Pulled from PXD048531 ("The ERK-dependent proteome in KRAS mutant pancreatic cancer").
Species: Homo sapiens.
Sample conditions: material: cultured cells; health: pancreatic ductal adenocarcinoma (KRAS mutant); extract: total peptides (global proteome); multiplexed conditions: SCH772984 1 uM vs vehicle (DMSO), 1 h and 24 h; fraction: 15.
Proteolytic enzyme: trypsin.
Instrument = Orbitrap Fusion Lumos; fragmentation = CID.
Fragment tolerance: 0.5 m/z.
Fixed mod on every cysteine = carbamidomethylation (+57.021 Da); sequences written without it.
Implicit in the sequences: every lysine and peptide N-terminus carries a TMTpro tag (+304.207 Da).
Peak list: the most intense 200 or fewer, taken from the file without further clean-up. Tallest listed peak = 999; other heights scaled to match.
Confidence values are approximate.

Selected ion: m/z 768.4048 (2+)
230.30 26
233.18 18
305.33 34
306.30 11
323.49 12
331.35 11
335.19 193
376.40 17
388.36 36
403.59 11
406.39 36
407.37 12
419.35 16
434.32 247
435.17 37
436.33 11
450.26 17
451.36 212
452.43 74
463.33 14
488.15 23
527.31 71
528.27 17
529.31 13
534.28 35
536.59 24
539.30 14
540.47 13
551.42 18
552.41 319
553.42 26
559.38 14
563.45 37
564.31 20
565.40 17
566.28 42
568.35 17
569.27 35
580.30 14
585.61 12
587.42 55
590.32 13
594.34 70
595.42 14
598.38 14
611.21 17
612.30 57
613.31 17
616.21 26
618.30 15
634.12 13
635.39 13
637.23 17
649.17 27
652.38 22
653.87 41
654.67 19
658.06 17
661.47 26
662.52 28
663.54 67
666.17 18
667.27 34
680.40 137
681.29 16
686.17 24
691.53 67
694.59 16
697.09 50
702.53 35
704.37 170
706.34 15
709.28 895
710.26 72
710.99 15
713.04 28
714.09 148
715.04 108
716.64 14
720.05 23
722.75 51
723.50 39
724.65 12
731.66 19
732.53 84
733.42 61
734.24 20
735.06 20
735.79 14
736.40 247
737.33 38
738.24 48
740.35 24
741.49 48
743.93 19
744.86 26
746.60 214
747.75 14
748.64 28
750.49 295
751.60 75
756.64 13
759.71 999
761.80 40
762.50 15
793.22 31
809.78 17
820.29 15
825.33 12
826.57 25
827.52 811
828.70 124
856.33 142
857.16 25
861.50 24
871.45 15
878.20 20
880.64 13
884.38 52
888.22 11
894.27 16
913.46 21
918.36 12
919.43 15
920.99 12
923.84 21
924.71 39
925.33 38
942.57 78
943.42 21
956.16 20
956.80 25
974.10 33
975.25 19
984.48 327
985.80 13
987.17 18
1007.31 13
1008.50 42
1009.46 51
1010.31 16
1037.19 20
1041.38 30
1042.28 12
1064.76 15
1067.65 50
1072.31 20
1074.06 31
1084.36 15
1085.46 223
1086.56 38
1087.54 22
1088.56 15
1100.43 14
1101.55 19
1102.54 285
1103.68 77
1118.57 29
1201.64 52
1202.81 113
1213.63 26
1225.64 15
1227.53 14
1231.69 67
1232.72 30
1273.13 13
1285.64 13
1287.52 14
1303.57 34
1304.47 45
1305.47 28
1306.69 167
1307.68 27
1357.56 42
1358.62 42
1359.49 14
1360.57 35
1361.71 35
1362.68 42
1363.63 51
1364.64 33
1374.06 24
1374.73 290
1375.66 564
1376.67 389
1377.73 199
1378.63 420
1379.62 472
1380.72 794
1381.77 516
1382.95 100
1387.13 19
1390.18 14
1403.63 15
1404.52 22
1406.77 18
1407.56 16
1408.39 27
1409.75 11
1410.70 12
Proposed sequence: ECDFQTK
Certainty: confident, 99%
PTMs: only the fixed ones
Molecular formula: C54[13C]14H108N12[15N]4O21S
Precursor mass error: +0.2 ppm
Bond coverage: 6 of 6
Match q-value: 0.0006
From protein: Myeloid differentiation primary response protein MyD88 (MYD88, Q99836)
Position in protein: 232-238
Stretches of unproven order: none
Marked peaks: p-H2O++ = 759.71, b3 = 709.28, y4 = 827.52, b5 = 984.48, y2 = 552.41, y6 = 1102.54, b1 = 434.32, b6 = 1085.46, y1 = 451.36, b4 = 856.33, y3 = 680.40, y4 isotope = 828.70, y5 = 942.57, y6 isotope = 1103.68, y1 isotope = 452.43, b3 isotope = 710.26, b2 = 594.34, a2 = 566.28, b6 isotope = 1086.56, b1 isotope = 435.17, y3-H2O = 662.52, y2 isotope = 553.42, b4 isotope = 857.16, y5 isotope = 943.42, y3 isotope = 681.29, b2 isotope = 595.42